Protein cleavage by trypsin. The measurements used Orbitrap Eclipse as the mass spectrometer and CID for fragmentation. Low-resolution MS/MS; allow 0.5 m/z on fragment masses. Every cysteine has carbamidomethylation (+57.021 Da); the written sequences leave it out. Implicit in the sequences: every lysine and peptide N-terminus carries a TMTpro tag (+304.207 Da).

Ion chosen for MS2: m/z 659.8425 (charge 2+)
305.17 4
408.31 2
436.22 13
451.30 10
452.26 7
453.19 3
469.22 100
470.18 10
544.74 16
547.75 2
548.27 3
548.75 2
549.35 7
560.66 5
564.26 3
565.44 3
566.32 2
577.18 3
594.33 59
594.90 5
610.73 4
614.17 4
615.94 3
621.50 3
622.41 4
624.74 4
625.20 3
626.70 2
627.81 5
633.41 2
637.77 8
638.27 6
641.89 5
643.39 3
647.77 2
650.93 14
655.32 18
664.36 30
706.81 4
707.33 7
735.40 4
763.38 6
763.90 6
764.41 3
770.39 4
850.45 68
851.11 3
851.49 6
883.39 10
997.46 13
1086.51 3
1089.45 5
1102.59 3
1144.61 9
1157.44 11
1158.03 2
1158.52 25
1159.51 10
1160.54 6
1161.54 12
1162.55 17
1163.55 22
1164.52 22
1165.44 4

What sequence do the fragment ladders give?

From precursor m/z 659.8425 and charge 2+, the neutral mass comes to 1317.670 Da.

The y series is read from the C-terminus and starts from water plus a proton (19.018):
y 469.22: +450.20 = an unassigned stretch
y 655.32: +186.10 = a gap, perhaps W, or A + D, or E + G, or S + V
y 770.39: +115.07 = D
y 883.39: +113.00 = L/I
Step from the last y ion to MH+: 435.29 = M with the terminal +304.21

From a start of one proton (1.007), the b ions read from the N-terminal end:
b1 436.22: +435.21 = M with the terminal +304.21
b2 549.35: +113.13 = L/I
b3 664.36: +115.01 = D
b4 735.40: +71.04 = A
b5 850.45: +115.05 = D
b6 997.46: +147.01 = F
b7 1144.61: +147.15 = F
Subtracting water and the last b ion from MH+: 156.06 = R

The peptide matched here is MLDADFFR; its mass is calculated as 1317.671 Da. The masses do not tell L from I, so that choice is not read from the ladders.

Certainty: 99%
Fragment matches: 305.17 y2-NH3, 408.31 a1, 436.22 b1, 451.30 y3-H2O, 469.22 y3, 470.18 y3 iso1, 549.35 b2, 638.27 y5-NH3, 650.93 prec-H2O^2+, 655.32 y5, 664.36 b3, 735.40 b4, 770.39 y6, 850.45 b5, 883.39 y7, 997.46 b6, 1144.61 b7